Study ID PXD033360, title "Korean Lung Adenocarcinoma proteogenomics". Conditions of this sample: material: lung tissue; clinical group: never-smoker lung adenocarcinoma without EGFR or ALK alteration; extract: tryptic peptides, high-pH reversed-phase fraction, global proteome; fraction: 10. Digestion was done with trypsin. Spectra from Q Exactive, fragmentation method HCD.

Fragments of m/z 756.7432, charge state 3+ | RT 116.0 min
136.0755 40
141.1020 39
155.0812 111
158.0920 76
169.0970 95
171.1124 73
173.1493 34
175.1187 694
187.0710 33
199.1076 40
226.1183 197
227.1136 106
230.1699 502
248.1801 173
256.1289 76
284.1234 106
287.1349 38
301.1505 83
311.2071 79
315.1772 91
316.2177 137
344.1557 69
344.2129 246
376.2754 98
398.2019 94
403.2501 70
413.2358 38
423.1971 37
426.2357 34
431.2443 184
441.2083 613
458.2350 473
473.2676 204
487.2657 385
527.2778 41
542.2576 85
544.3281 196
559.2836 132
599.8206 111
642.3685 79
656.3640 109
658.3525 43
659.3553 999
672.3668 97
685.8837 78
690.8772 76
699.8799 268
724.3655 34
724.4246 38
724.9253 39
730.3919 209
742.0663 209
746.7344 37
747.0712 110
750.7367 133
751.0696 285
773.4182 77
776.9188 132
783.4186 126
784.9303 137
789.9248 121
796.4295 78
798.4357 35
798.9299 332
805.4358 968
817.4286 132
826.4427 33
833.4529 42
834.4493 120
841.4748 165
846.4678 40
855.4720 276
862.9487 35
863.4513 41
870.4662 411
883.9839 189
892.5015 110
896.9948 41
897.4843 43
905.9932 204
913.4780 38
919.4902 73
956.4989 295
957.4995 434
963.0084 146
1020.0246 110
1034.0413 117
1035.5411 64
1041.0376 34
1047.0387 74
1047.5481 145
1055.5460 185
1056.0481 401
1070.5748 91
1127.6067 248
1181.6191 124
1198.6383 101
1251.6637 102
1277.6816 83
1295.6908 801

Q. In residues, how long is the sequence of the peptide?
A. 20 residues.

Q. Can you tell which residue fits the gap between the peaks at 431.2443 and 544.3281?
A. Between the peaks lies a gap of 113.0838, matching leucine or isoleucine (L/I), for which the residue mass is 113.0841.

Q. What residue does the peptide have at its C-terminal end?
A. It is arginine (R).

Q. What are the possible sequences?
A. {"[+229.1629]-NSLDASRPAGLSPTLTPGER": "99%"}

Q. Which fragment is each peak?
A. 141.1020 [internal-PA-CO]; 155.0812 [internal-PG]; 158.0920 [y1-NH3]; 169.0970 [internal-PA]; 171.1124 [internal-GL]; 175.1187 [y1]; 187.0710 [internal-DA]; 199.1076 [internal-PT]; 226.1183 [internal-PAG]; 230.1699 [cleaved tag]; 256.1289 [internal-TPG]; 284.1234 [internal-PGE]; 287.1349 [y2-NH3]; 315.1772 [internal-ASR]; 316.2177 [a1]; 344.1557 [y3-NH3]; 344.2129 [b1]; 403.2501 [a2]; 413.2358 [b2-H2O]; 426.2357 [internal-PAGLS]; 431.2443 [b2]; 441.2083 [y4-NH3]; 458.2350 [y4]; 487.2657 [b7(2+)]; 527.2778 [b8-NH3(2+)]; 542.2576 [y5-NH3]; 544.3281 [b3]; 559.2836 [y5]; 599.8206 [b10(2+)]; 656.3640 [b11(2+)]; 659.3553 [b4]; 672.3668 [y6]; 690.8772 [b12-H2O(2+)]; 699.8799 [b12(2+)]; 730.3919 [b5]; 750.7367 [parent-H2O(3+)]; 751.0696 [parent-NH3(3+)]; 773.4182 [y7]; 789.9248 [b14-H2O(2+)]; 796.4295 [y16-H2O(2+)]; 798.9299 [b14(2+)]; 805.4358 [y16(2+)]; 817.4286 [b6]; 846.4678 [b15-H2O(2+)]; 855.4720 [b15(2+)]; 862.9487 [y17(2+)]; 863.4513 [y17(2+)+i]; 870.4662 [y8]; 896.9948 [b16-H2O(2+)]; 897.4843 [b16-NH3(2+)]; 905.9932 [b16(2+)]; 919.4902 [y18(2+)]; 956.4989 [b7-NH3]; 957.4995 [y9]; 963.0084 [y19(2+)]; 1047.5481 [b19(2+)]; 1070.5748 [b8]; 1127.6067 [y11]; 1181.6191 [b10-NH3]; 1198.6383 [b10]; 1277.6816 [y13-H2O]; 1295.6908 [y13]

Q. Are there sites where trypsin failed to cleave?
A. The peptide contains none.